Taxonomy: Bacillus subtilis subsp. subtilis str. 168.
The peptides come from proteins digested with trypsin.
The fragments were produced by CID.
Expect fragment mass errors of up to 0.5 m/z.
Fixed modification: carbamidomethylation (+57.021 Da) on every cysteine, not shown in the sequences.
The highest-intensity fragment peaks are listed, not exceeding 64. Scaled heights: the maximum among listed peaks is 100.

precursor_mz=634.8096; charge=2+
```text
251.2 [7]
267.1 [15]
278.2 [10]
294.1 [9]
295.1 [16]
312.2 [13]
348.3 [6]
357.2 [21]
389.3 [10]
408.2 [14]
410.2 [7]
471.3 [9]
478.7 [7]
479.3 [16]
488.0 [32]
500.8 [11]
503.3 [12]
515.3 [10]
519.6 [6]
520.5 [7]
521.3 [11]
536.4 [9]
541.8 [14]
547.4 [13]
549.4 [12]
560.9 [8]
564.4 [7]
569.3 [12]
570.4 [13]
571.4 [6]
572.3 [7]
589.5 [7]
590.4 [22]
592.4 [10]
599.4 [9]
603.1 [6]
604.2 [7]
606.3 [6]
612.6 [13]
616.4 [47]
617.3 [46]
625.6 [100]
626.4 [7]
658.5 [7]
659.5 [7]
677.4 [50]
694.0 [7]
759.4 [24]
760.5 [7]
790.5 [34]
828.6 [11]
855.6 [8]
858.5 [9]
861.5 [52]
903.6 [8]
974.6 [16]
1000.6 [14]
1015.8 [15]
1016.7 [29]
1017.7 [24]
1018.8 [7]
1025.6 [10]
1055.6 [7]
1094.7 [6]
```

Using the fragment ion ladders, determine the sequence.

The precursor at m/z 634.8096, charge 2+, has a neutral mass of 1267.605 Da.

Stepping through the y ions from the C-terminus, beginning from water plus a proton (19.018):
y2 312.2: +293.2 = a mass that would fit H + R
y4 590.4: +278.2 = a mass that would fit D + Y, or F + M, or M + M(+15.99)
y5 677.4: +87.0 = S
y6 790.5: +113.1 = L/I
y7 861.5: +71.0 = A
y8 974.6: +113.1 = L/I
Remainder from the last y ion to MH+: 294.0 = a mass that would fit F + F, or F + M(+15.99), or M + Y, or M(+15.99) + M(+15.99)

b series | from N-terminus | start H+ (1.007):
b2 295.1: +294.1 = a mass that would fit F + F, or F + M(+15.99), or M + Y, or M(+15.99) + M(+15.99)
b3 408.2: +113.1 = L/I
b4 479.3: +71.1 = A
b5 592.4: +113.1 = L/I
b ion 1094.7: +502.3 = an unread stretch
MH+ - H2O - last b ion: 155.9 = R

From b 1094.7, y 312.2 and the neutral mass: 137.3 = H

From these steps alone: <gap 294.1>LALS<gap 278.2>HR. Any L could be I.

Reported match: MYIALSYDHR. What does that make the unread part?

MY weighs 294.104, for the gap of 294.1.
YD weighs 278.090, for the gap of 278.2.
Whole peptide: calculated 1267.602 Da, measured 1267.605.

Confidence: 0.99
Annotated peaks: y(2)+ 312.2 | y(4)+ 590.4 | y(5)+ 677.4 | y(6)+ 790.5 | y(7)+ 861.5 | y(8)+ 974.6 | y(8)++ 488.0 | y(9)++ 569.3 | b(2)+ 295.1 | b(3)+ 408.2 | b(4)+ 479.3 | b(5)+ 592.4 | b(9)+ 1094.7 | y(2)-H2O+ 294.1 | y(3)-NH3+ 410.2 | y(4)-H2O+ 572.3 | a(2)+ 267.1 | a(5)+ 564.4 | prec-H2O++ 625.6